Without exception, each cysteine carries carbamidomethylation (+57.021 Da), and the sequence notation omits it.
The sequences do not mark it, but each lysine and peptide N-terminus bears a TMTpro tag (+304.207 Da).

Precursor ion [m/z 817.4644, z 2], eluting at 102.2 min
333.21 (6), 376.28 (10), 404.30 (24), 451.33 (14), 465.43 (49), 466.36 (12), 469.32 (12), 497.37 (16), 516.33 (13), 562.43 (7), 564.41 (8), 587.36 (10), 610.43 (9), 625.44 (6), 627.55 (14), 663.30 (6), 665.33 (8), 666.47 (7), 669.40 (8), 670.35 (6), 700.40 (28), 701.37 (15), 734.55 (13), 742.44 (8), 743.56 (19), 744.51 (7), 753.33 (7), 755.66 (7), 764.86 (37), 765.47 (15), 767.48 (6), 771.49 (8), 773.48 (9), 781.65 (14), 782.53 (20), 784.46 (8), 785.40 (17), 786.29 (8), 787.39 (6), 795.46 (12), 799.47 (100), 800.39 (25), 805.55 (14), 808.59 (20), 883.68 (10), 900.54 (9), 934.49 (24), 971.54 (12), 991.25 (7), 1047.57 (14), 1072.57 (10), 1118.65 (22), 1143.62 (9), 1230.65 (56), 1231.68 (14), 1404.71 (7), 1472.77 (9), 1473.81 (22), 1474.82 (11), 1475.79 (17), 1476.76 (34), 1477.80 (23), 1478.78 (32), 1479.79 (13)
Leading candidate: VSATAAELAPFPR
Posterior probability: 99%
Formula: C68[13C]7H121N17[15N]2O21 | Precursor mass error: -1.1 ppm | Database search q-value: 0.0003 | Observed mass: 1632.914 Da
Assignments: a1 376.28, b1 404.30, y4 516.33, b3 562.43, y5 587.36, b4 663.30, y6 700.40, y6 iso1 701.37, b5 734.55, b6 805.55, prec-H2O^2+ 808.59, y8 900.54, b7 934.49, y9 971.54, b8 1047.57, y10 1072.57, b9 1118.65, y11 1143.62, y12 1230.65, y12 iso1 1231.68

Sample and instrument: organism=Homo sapiens. Proteins were subjected to digestion with trypsin. The instrument was Q Exactive HF, and the fragmentation method was CID. MS2 resolution: low (0.5 m/z tolerance).